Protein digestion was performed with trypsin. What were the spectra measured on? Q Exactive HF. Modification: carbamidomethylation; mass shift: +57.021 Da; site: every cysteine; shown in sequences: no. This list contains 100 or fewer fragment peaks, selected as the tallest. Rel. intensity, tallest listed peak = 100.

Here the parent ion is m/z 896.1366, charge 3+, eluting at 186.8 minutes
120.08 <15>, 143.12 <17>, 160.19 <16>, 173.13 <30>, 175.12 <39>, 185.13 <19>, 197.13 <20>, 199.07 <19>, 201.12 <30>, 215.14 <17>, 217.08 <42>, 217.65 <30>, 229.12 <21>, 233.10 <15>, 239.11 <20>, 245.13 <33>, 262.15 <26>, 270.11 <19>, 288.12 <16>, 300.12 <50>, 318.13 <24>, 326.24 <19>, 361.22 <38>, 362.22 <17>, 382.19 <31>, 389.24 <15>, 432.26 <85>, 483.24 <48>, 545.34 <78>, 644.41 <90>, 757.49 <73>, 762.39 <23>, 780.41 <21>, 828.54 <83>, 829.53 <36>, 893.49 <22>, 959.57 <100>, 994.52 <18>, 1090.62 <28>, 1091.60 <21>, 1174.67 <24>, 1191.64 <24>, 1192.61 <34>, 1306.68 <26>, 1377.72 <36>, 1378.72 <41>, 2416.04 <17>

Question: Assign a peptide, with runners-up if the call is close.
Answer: LMHTPTVLTDTVADTMMALVLAVSR
Conf.: 0.99
Close rivals: n/a

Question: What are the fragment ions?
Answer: [(959.57, "y9"), (644.41, "y6"), (432.26, "y4"), (828.54, "y8"), (545.34, "y5"), (757.49, "y7"), (300.12, "internal TDT-H2O"), (483.24, "b4"), (217.08, "internal TD"), (1378.72, "y13 iso1"), (175.12, "y1"), (361.22, "y3"), (1377.72, "y13"), (1192.61, "b11-H2O"), (245.13, "y2-NH3"), (382.19, "b3"), (1090.62, "y10"), (262.15, "y2"), (1306.68, "y12"), (1191.64, "y11"), (318.13, "internal TDT"), (762.39, "b7-H2O"), (893.49, "b8"), (780.41, "b7"), (239.11, "internal HT"), (197.13, "internal LT-H2O"), (199.07, "internal TD-H2O"), (270.11, "internal ADT-H2O"), (326.24, "internal LVL"), (185.13, "internal AL"), (994.52, "y19-H2O²⁺"), (215.14, "internal LT"), (288.12, "internal ADT"), (233.10, "internal TM")]

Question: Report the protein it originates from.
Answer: Glyoxylate/hydroxypyruvate reductase B (tkrA, B4F0A9, Proteus mirabilis), residues 91 to 115.